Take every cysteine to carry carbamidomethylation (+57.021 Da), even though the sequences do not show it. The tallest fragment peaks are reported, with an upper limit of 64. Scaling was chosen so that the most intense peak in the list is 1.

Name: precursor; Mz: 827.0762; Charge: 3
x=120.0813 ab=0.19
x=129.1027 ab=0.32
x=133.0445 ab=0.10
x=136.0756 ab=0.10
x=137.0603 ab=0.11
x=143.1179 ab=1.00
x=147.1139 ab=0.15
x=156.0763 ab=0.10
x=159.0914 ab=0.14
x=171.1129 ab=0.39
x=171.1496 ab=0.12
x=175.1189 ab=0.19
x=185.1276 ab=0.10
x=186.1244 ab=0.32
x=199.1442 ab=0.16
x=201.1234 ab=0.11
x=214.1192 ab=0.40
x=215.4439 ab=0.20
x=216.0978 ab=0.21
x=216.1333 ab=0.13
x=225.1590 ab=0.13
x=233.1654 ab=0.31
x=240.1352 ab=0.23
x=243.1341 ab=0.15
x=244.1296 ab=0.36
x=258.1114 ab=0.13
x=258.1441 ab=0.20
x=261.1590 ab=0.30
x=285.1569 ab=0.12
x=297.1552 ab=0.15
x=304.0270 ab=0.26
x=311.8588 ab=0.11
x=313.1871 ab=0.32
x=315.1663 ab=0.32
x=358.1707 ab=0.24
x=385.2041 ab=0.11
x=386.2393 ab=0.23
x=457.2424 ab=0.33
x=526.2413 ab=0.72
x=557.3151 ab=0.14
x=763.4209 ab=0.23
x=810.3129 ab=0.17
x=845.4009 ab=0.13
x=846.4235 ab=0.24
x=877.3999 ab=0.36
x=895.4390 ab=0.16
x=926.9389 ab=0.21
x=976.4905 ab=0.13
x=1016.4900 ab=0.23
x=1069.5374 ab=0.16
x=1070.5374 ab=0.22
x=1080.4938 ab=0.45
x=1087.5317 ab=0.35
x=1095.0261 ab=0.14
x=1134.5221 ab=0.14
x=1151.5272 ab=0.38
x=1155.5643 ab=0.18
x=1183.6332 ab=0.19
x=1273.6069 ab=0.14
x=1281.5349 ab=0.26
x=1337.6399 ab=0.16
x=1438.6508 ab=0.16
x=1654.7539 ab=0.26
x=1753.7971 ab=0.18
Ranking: {"AVSGVNVVVTDTWASM(ox)GQEEQKK": "secure"}
Modified residues: oxidation on M16
Chemical formula: C105H171N29O38S
Mass error: +0.3 ppm
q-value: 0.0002
Protein match: Ornithine carbamoyltransferase (argF, A0AAI8MKP2)
Identified fragments:
x=120.0813 ab=0.19 id=?
x=129.1027 ab=0.32 id=y1-18
x=133.0445 ab=0.10 id=?
x=136.0756 ab=0.10 id=?
x=137.0603 ab=0.11 id=?
x=143.1179 ab=1.00 id=a2
x=147.1139 ab=0.15 id=y1
x=156.0763 ab=0.10 id=?
x=159.0914 ab=0.14 id=W immonium
x=171.1129 ab=0.39 id=b2
x=171.1496 ab=0.12 id=?
x=175.1189 ab=0.19 id=?
x=185.1276 ab=0.10 id=?
x=186.1244 ab=0.32 id=?
x=199.1442 ab=0.16 id=?
x=201.1234 ab=0.11 id=?
x=214.1192 ab=0.40 id=?
x=215.4439 ab=0.20 id=?
x=216.0978 ab=0.21 id=?
x=216.1333 ab=0.13 id=?
x=225.1590 ab=0.13 id=?
x=233.1654 ab=0.31 id=?
x=240.1352 ab=0.23 id=b3-18
x=243.1341 ab=0.15 id=?
x=244.1296 ab=0.36 id=int(VSG)
x=258.1114 ab=0.13 id=?
x=258.1441 ab=0.20 id=b3
x=261.1590 ab=0.30 id=?
x=285.1569 ab=0.12 id=?
x=297.1552 ab=0.15 id=b4-18
x=304.0270 ab=0.26 id=?
x=311.8588 ab=0.11 id=?
x=313.1871 ab=0.32 id=int(VNV)
x=315.1663 ab=0.32 id=b4
x=358.1707 ab=0.24 id=int(SGVN)
x=385.2041 ab=0.11 id=?
x=386.2393 ab=0.23 id=y3-17
x=457.2424 ab=0.33 id=?
x=526.2413 ab=0.72 id=?
x=557.3151 ab=0.14 id=?
x=763.4209 ab=0.23 id=?
x=810.3129 ab=0.17 id=?
x=845.4009 ab=0.13 id=y15-64(2+)
x=846.4235 ab=0.24 id=y7
x=877.3999 ab=0.36 id=y15(2+)
x=895.4390 ab=0.16 id=?
x=926.9389 ab=0.21 id=y16(2+)
x=976.4905 ab=0.13 id=y17(2+)
x=1016.4900 ab=0.23 id=?
x=1069.5374 ab=0.16 id=?
x=1070.5374 ab=0.22 id=?
x=1080.4938 ab=0.45 id=y9
x=1087.5317 ab=0.35 id=y10-64
x=1095.0261 ab=0.14 id=?
x=1134.5221 ab=0.14 id=y10-17
x=1151.5272 ab=0.38 id=y10
x=1155.5643 ab=0.18 id=?
x=1183.6332 ab=0.19 id=?
x=1273.6069 ab=0.14 id=y11-64
x=1281.5349 ab=0.26 id=?
x=1337.6399 ab=0.16 id=y11
x=1438.6508 ab=0.16 id=y12
x=1654.7539 ab=0.26 id=y14
x=1753.7971 ab=0.18 id=y15

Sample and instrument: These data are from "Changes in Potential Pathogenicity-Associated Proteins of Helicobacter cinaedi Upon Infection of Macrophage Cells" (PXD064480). Organism(s): Helicobacter cinaedi CCUG 18818 = ATCC BAA-847. Protein cleavage by trypsin. Measurements were performed with Q Exactive HF as the instrument.